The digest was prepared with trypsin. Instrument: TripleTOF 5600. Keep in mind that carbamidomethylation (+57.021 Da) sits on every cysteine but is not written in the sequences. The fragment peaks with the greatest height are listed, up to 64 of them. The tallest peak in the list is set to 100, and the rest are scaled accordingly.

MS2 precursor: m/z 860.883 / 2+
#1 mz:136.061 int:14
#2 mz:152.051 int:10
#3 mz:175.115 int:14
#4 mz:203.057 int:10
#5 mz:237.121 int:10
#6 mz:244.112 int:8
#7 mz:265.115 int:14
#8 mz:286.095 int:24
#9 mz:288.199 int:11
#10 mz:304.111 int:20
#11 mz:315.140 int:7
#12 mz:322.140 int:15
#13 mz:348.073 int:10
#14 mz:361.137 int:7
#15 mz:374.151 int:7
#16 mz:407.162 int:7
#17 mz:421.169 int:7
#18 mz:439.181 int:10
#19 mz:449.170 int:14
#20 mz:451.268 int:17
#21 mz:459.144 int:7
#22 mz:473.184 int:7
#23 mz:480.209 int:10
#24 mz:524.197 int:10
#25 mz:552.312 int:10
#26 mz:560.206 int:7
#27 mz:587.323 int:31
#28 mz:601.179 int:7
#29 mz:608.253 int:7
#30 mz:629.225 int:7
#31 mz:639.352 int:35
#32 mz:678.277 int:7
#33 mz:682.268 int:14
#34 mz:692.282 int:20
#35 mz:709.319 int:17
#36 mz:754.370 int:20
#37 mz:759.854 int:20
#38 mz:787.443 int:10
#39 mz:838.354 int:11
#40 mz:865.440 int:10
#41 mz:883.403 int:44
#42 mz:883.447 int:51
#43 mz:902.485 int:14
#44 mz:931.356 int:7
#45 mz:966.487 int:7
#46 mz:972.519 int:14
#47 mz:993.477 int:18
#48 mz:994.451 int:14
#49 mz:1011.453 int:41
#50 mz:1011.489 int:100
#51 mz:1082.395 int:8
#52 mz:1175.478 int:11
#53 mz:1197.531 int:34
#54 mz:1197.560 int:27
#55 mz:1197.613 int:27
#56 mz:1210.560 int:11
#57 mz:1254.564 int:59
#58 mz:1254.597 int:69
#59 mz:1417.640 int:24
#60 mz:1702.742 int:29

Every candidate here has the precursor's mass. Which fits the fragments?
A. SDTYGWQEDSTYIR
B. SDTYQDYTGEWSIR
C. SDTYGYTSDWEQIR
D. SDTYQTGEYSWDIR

It is A, SDTYGWQEDSTYIR.

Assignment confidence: secure
Fragment assignments:
288.20  y2
451.27  y3
552.31  y4
639.35  y5
754.37  y6
883.40  y7
1011.49  y8
1197.56  y9
1254.56  y10
1417.64  y11
709.32  y11^2
759.85  y12^2
304.11  b3
524.20  b5
1082.40  b9
993.48  y8-H2O
994.45  y8-NH3
449.17  b4-H2O
237.12  internal TY-CO
265.12  internal TY
322.14  internal TYG